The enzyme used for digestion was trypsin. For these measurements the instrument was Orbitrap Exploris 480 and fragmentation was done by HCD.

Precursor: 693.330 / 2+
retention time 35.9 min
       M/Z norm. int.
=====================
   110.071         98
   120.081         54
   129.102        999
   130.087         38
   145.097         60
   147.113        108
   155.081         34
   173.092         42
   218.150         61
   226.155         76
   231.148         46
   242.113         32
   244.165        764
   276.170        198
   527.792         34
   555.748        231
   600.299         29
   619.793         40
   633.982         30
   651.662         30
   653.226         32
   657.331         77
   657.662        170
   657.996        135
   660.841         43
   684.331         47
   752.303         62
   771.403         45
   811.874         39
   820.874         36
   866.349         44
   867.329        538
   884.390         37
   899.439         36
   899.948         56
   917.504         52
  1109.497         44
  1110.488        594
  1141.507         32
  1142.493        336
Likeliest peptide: FKPEQ(+0.98)C(+57.02)HVDPK
Certainty: highly likely, 95%
Modified residues: deamidation on Q5 and carbamidomethylation on C6 | Calculated monoisotopic mass: 1384.6445 Da | Explained intensity: 67% | Bonds covered: 5 of 10 | Order taken from the database: P3-E4, Q5-D9
Peak annotations:
| m/z | ion |
|---|---|
| 129.102 | y1-H2O |
| 244.165 | y2 |
| 1110.488 | y9 |
| 1142.493 | b9 |
| 555.748 | y9++ |
| 276.170 | b2 |
| 147.113 | y1 |
| 110.071 | H immonium |
| 226.155 | y2-H2O |
| 752.303 | int. PEQ(+0.98)C(+57.02)HV |
| 120.081 | F immonium |
| 619.793 | y10++ |
| 130.087 | y1-NH3 |
| 884.390 | y7 |